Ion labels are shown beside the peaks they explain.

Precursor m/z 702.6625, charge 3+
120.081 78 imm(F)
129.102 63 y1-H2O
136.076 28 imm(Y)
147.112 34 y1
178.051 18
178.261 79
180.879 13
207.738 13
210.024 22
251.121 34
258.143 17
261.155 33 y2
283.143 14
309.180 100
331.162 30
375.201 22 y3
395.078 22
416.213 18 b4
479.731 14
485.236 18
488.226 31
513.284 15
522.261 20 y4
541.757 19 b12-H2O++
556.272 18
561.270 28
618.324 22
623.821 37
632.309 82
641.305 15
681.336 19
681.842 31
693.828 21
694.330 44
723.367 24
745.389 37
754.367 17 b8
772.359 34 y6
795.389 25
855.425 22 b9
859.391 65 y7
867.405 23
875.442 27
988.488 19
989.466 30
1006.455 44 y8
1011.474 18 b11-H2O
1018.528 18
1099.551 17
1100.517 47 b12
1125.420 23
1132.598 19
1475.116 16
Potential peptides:
  KGETPPSGTSSAFSSYFNNK [0.99]
Modifications: none | Elemental formula: C92H136N24O33 | Monoisotopic mass: 2104.9702 Da | Precursor error: -2.1 ppm | Bonds covered: 10 of 19 | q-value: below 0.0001 | From protein: Disabled homolog 2 (Dab2, P98078) | Measured neutral mass: 2104.966 Da | Order taken from the database: K1-T4, P5-G8, S10-A12, S15-Y16

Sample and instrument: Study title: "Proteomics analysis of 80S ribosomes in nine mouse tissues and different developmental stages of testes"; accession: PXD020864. Species sampled: Mus musculus. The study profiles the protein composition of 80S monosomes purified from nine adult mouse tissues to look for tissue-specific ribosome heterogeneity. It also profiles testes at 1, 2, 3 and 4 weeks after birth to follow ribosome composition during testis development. The sample: material: kidney; time: adult; extract: 80S ribosome (monosome) proteins. The sample was digested using trypsin. Precursors were fragmented using HCD; instrument: Orbitrap Fusion Lumos.